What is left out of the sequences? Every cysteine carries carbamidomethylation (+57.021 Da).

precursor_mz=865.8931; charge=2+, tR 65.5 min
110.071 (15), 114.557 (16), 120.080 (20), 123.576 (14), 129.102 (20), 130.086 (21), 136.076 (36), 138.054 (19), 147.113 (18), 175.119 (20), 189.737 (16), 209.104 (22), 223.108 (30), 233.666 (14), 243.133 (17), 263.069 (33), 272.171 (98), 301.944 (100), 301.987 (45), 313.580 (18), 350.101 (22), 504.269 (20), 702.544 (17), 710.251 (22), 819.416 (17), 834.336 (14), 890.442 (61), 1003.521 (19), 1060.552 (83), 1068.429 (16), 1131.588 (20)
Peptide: SYM[Oxidation]DSAGLAVTDDEIK (prob. 90%)
Modifications: oxidation on M3
Theoretical neutral mass: 1729.7716 Da
Error: +0.0 ppm
Intensity explained: 43%
Backbone bonds with an ion: 7 of 15
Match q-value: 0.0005
Neutral mass: 1729.772 Da
Fragment assignments:
  147.113 y1
  504.269 y4
  819.416 y7
  890.442 y8
  1003.521 y9
  1060.552 y10
  1131.588 y11
  129.102 y1-H2O
  130.086 y1-NH3
  710.251 b7-H2O
  223.108 a2
  350.101 internal M[Oxidation]DS
  136.076 imm(Y)

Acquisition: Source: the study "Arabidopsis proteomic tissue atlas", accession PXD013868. The biological material was derived from Arabidopsis thaliana. Sample details: strain: Columbia-0; genotype: wild type. The proteins underwent trypsin digestion. Data were collected with HCD fragmentation on Q Exactive HF.